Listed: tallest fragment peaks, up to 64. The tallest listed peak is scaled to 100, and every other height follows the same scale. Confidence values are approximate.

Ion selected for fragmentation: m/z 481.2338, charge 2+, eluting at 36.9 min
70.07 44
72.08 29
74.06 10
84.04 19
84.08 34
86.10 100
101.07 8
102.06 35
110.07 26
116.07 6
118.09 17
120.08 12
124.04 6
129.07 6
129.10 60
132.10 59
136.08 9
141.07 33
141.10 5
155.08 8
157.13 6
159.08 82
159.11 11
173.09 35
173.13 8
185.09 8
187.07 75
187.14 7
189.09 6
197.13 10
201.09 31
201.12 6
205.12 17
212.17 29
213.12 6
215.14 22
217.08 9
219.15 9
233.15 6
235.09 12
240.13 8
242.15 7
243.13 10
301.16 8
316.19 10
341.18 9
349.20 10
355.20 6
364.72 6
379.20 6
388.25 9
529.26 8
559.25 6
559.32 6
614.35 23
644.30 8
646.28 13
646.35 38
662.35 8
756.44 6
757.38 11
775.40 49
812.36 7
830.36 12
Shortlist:
1. GEESRSPSL [confident, 99%]
Mods: none
Formula: C38H64N12O17
Calculated monoisotopic mass: 960.4512 Da
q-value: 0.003
Source protein: MORC family CW-type zinc finger protein 4 (MORC4, Q8TE76)
Protein positions: 540-548
Taxon: Homo sapiens
Interpreted peaks: 70.07 (imm. P) | 84.04 (imm. E-H2O) | 86.10 (imm. L/I) | 102.06 (imm. E) | 132.10 (y1) | 159.08 (a2) | 185.09 (internal SP) | 187.07 (b2) | 189.09 (internal ES-CO) | 201.12 (y2-H2O) | 217.08 (internal ES) | 316.19 (y3) | 379.20 (y7-H2O 2+) | 559.25 (b5) | 559.32 (y5) | 646.28 (b6) | 646.35 (y6) | 757.38 (y7-H2O) | 775.40 (y7) | 812.36 (b8-H2O) | 830.36 (b8)

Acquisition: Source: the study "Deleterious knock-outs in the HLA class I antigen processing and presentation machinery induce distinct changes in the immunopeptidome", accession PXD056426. The sample was prepared from Homo sapiens. Conditions of this sample: strain: HAP1; material: cultured cells; extract: HLA class I immunopeptides (W6/32 immunoprecipitation). Was there a digestion step? No, the peptides were measured without protease treatment. Instrument: Q Exactive HF, HCD.